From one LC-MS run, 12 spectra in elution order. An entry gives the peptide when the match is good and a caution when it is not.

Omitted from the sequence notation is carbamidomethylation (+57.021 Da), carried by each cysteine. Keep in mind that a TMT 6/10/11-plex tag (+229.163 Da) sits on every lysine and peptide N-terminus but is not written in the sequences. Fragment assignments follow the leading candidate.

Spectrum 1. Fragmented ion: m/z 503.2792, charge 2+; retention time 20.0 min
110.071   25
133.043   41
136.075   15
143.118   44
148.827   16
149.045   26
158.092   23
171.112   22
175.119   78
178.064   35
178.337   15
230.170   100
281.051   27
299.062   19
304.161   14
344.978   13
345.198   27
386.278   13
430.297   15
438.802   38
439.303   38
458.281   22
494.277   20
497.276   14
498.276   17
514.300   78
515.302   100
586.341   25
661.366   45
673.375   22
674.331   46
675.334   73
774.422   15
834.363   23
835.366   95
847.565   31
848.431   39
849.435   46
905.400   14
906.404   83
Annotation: 175.12 is y1, 661.37 is y6, 345.20 is b1, 458.28 is b2, 586.34 is b3, 673.38 is b4, 774.42 is b5, 158.09 is y1-NH3, 494.28 is precursor-H2O 2+, 230.17 is cleaved tag
Sequence: DLQSTGR
Match confidence: very likely
Alternatives: none close
Explained intensity: 26%; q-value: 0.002; Residues the ladder does not order: none

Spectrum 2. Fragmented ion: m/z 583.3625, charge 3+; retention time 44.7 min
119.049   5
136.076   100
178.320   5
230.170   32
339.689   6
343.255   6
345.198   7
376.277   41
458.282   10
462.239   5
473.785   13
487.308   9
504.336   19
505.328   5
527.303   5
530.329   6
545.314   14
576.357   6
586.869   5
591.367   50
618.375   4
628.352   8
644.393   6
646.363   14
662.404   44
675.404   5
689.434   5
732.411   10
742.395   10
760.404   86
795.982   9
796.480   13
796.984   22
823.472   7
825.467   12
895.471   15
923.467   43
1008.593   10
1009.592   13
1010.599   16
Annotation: 376.28 is y1, 505.33 is y2, 689.43 is y4, 473.79 is b4 2+, 530.33 is b5 2+, 487.31 is y2-H2O, 230.17 is cleaved tag
Sequence: TKEELALEK
Match confidence: toss-up
Alternatives: none close

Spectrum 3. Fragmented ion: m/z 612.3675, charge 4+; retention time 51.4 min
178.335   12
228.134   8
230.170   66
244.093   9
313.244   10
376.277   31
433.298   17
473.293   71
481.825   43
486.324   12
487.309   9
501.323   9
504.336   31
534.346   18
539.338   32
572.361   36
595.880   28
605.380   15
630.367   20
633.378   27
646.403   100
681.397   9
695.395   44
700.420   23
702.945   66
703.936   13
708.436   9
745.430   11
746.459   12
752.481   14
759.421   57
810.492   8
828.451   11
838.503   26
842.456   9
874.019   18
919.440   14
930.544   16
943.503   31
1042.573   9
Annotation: -
Sequence: no peptide assigned

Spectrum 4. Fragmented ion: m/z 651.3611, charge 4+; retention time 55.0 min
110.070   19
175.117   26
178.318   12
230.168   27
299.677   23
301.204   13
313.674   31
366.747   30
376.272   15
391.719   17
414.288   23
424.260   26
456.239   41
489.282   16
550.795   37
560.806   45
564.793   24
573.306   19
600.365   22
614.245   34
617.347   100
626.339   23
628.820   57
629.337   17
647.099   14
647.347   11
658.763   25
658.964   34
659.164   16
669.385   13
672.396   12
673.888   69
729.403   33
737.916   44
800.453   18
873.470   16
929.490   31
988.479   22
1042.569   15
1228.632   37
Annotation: -
Sequence: no reliable match

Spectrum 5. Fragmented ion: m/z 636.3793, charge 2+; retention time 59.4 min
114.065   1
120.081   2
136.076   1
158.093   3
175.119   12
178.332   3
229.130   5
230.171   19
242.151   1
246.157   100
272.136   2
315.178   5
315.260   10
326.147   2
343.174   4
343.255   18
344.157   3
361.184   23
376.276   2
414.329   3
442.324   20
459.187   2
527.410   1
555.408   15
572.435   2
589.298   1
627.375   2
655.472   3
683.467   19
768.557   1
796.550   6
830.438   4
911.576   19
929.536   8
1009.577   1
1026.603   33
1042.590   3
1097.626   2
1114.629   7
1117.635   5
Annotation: 175.12 is y1, 246.16 is y2, 361.18 is y3, 830.44 is y7, 442.32 is b2, 555.41 is b3, 911.58 is b6, 1026.60 is b7, 158.09 is y1-NH3, 229.13 is y2-NH3, 343.17 is y3-H2O, 344.16 is y3-NH3, 1009.58 is b7-NH3, 414.33 is a2, 527.41 is a3, 627.38 is precursor-H2O 2+, 230.17 is cleaved tag
Sequence: VILEINDAR
Match confidence: long shot
Alternatives: none close

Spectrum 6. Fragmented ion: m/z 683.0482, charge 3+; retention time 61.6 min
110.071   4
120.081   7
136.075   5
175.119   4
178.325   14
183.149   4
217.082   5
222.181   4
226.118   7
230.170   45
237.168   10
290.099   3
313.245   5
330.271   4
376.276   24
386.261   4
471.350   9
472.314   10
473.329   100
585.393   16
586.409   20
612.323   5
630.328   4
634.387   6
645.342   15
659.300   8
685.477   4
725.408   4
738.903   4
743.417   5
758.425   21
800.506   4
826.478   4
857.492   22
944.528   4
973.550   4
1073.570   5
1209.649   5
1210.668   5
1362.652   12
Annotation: -
Sequence: none found

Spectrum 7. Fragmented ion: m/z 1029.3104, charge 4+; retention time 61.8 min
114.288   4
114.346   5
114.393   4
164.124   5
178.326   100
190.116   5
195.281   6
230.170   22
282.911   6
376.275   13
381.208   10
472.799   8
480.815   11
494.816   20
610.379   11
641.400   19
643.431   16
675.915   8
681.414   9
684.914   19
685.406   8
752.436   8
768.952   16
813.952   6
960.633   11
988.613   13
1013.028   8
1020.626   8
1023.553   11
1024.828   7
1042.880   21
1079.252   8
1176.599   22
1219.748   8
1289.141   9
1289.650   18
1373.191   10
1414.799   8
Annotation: -
Sequence: none found

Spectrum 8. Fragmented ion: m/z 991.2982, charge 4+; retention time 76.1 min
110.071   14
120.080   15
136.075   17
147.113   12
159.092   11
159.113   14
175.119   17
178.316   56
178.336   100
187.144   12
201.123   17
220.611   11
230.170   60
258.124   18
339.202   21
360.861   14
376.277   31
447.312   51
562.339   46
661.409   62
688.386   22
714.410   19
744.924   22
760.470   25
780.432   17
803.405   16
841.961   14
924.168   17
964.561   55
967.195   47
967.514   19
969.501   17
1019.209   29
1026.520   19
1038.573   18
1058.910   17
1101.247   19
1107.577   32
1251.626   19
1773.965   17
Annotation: -
Sequence: no confident match

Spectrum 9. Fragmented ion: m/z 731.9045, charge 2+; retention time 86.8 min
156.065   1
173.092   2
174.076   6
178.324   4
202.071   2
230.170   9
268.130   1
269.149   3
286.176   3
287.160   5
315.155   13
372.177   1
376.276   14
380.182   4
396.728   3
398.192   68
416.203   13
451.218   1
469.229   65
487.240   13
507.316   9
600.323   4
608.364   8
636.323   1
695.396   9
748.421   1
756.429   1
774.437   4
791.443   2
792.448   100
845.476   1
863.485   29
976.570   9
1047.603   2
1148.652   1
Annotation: -
Sequence: unassigned

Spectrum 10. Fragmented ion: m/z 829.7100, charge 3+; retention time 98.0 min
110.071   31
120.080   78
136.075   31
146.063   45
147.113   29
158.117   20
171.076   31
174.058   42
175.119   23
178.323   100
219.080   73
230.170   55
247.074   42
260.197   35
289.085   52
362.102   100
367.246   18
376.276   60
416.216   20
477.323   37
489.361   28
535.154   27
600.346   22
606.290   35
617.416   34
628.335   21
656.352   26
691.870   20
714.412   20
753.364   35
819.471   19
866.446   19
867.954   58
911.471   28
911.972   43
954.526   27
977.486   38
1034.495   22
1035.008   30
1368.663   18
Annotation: -
Sequence: no reliable match

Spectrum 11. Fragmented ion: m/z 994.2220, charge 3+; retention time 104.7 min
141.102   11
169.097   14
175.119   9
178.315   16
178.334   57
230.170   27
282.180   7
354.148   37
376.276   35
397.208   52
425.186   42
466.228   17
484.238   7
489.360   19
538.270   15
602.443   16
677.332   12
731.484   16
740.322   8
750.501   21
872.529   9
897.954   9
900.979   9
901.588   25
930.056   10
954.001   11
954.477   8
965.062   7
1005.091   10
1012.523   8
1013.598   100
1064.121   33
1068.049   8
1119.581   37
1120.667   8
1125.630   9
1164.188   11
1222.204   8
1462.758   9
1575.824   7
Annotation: -
Sequence: unassigned

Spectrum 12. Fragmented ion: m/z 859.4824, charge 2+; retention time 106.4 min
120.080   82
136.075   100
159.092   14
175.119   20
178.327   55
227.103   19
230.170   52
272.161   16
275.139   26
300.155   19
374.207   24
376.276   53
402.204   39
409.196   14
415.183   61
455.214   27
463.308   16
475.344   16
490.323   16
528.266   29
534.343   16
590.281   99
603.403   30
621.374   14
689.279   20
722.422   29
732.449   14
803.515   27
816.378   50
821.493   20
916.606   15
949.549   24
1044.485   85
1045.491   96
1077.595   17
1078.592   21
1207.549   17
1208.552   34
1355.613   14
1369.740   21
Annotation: -
Sequence: no confident match

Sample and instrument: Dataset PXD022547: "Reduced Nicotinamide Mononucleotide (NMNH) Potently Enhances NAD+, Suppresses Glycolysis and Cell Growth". The sample was obtained from Homo sapiens. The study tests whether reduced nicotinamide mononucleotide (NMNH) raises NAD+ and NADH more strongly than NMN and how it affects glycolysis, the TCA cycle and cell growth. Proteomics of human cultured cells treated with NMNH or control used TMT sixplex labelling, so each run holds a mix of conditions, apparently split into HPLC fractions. Sample details: material: cultured cells. Digestion of the proteins employed trypsin. Fragmentation was carried out by HCD, with Orbitrap Fusion Lumos as the instrument.